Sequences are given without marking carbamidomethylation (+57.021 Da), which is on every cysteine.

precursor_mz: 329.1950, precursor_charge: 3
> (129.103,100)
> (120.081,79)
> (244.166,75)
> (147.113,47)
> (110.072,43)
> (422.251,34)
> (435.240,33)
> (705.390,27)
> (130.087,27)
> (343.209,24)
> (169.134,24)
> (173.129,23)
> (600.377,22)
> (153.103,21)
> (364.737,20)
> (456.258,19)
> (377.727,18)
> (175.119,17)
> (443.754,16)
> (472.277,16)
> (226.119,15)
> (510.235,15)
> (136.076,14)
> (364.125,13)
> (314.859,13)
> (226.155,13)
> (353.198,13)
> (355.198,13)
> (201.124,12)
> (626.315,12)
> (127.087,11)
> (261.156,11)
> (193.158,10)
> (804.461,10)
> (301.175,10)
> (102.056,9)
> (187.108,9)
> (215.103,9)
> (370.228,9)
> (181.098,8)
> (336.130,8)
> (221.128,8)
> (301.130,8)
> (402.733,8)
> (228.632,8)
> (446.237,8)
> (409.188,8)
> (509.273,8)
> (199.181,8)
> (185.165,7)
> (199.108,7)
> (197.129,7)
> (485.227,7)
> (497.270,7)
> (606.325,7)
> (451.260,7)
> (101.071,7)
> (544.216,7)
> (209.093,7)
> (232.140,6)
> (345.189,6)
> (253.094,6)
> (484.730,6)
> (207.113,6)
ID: [+43.0058]-VDKKVEPK, very strong, 99%
Formula: C43H76N12O14
Share of listed intensity explained: 36%
Neutral mass: 984.563 Da
Order taken from the database: none
Peak labels:
| m/z | ion |
|---|---|
| 102.06 | imm. E |
| 129.10 | y1-H2O |
| 130.09 | y1-NH3 |
| 147.11 | y1 |
| 187.11 | y3²⁺ |
| 226.16 | y2-H2O |
| 244.17 | y2 |
| 355.20 | y3-H2O |
| 364.74 | y6²⁺ |
| 422.25 | y7²⁺ |
| 472.28 | y4 |
| 497.27 | b4-NH3 |
| 600.38 | y5 |

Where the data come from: The material is from Homo sapiens. Proteins were cut into peptides with trypsin. Fragmentation was carried out by HCD.